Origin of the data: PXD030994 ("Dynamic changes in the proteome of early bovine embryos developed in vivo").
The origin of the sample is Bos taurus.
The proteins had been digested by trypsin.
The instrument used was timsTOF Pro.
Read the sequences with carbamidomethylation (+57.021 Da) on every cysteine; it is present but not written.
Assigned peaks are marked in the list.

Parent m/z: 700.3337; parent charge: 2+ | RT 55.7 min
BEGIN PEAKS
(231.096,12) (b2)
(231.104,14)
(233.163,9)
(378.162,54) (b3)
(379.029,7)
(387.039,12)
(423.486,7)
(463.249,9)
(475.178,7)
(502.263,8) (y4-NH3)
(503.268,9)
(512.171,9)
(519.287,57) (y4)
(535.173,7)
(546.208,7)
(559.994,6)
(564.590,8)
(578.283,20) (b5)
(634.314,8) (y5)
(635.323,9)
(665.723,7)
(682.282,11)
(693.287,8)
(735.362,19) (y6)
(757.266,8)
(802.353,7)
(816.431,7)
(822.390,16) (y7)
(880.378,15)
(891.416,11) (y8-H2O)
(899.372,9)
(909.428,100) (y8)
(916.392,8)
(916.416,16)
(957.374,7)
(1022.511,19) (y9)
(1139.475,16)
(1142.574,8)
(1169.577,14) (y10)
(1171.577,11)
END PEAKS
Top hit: TEFISSTDPFQK
Match confidence: almost certain
Alternatives: none found
Chemical formula: C63H94N14O22; Mass error: -9.9 ppm; Bond coverage: 7 of 11; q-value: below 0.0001; From protein: Coiled-coil domain containing 134 (CCDC134, E1BFW1); Species: Bos taurus